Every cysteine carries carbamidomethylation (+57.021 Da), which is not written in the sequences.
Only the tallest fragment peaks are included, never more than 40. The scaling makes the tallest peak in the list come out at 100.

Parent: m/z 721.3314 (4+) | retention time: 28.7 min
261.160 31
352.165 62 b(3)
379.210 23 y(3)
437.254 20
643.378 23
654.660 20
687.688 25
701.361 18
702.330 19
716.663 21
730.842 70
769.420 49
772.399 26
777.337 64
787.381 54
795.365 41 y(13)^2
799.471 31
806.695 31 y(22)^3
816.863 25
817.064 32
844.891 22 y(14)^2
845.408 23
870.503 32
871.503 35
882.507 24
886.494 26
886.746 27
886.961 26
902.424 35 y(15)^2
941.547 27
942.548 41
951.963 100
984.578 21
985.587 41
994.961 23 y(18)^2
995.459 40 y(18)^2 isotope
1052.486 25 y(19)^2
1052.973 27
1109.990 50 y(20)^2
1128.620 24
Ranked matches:
1. FGFIAQDDGGADVFCHHTAIQTDGFR 90%
Formula: C127H180N36O40S
Explained intensity: 26%
Bonds covered: 9 of 25
From protein: Cold-shock protein CspA (cspA, Q1DBV4)
Location: 15-40
Observed mass: 2881.296 Da
Specificity: one end was not made by the enzyme
Stretches of unproven order: F1-F3, A5-Q6, G9-A11, F14-D23, G24-R26

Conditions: The sample originates from Myxococcus xanthus DK 1622. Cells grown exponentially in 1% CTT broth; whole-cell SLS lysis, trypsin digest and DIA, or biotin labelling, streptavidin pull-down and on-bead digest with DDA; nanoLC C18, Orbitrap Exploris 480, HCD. Sample conditions: strain: DK1622 background; material: cells. Proteins were subjected to digestion with trypsin. Tandem mass spectra were obtained on Orbitrap Exploris 480 by means of HCD fragmentation.